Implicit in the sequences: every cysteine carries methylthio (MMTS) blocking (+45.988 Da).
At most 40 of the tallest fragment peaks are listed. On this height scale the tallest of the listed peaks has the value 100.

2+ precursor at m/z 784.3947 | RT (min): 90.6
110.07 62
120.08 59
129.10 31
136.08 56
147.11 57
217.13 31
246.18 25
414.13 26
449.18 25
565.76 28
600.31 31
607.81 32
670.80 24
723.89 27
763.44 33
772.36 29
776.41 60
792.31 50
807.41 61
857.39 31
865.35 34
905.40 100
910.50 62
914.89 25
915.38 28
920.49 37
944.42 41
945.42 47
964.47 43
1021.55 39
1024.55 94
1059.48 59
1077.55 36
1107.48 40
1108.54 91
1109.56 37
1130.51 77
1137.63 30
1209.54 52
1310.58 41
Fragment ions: [(147.11, "y1 +K"), (246.18, "y2 +V"), (763.44, "y6"), (910.50, "y7 +F"), (1024.55, "y8 +N"), (1137.63, "y9 +L"), (129.10, "y1-H2O"), (414.13, "b5-NH3"), (120.08, "immonium F")]
Call: SDGGNLNFEFQIVK
How sure: high, 99%
Mods: none
Matched intensity: 23%
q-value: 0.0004
Protein: E3 SUMO-protein ligase RanBP2 (Ranbp2, A0A8I5YC36)
Protein positions: 1331-1344
Taxon: Rattus norvegicus
Precursor neutral mass: 1566.775 Da
Residues whose order the peaks leave open: S1-N5, E9-I12

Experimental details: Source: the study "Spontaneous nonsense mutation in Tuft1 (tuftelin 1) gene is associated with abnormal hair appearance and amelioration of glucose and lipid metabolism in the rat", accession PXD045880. The origin of the sample is Rattus norvegicus. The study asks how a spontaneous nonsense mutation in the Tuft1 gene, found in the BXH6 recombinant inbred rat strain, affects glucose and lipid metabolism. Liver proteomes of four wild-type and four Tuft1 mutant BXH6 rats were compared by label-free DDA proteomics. Sample conditions: strain: BXH6 recombinant inbred; material: liver; genotype: wild type. Protease for the digest: trypsin. For these measurements the instrument was Orbitrap Exploris 480 and fragmentation was done by HCD.